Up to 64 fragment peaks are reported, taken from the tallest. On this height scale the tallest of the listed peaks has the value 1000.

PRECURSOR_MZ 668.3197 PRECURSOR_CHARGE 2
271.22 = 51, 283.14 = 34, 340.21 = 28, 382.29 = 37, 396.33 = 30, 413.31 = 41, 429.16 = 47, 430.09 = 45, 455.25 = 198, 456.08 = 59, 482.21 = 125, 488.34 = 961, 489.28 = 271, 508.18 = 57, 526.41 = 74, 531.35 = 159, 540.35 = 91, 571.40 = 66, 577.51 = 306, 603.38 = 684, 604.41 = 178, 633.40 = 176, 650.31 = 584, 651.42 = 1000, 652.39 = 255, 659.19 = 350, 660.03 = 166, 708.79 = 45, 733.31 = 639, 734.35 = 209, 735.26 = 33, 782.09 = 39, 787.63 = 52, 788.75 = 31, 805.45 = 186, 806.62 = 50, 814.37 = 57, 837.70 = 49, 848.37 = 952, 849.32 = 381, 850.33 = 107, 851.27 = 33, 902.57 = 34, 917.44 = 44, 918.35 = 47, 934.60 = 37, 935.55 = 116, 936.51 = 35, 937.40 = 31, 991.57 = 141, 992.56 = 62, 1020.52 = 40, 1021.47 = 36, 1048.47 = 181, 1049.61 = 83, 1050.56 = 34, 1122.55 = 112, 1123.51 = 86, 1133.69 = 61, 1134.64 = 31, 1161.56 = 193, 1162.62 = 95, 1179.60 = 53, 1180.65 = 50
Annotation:
271.22  y_2-NH3
488.34  y_4
489.28  y_4 isotope
531.35  b_4
603.38  y_5
604.41  y_5 isotope
659.19  prec-H2O++
733.31  b_6
734.35  b_6 isotope
805.45  y_7
806.62  y_7 isotope
848.37  b_7
849.32  b_7 isotope
918.35  b_8-NH3
934.60  y_8
991.57  y_9
992.56  y_9 isotope
1020.52  a_9
1048.47  b_9
1049.61  b_9 isotope
1122.55  y_10
1123.51  y_10 isotope
1161.56  b_10
1162.62  b_10 isotope
Candidate: (cam)-RMGESDDSILR, probability 0.45; alternatively RM(cam)GESDDSILR, probability 0.20
Same sequence; the site is what is uncertain.
Neutral mass: 1334.625 Da

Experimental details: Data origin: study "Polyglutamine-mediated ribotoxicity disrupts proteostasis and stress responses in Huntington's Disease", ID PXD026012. The study covers Homo sapiens and Mus musculus. Recorded for this sample: method: CID, ion trap MS/MS peak list (MaxQuant). Protease for the digest: trypsin. Low-resolution MS/MS; allow 0.5 m/z on fragment masses.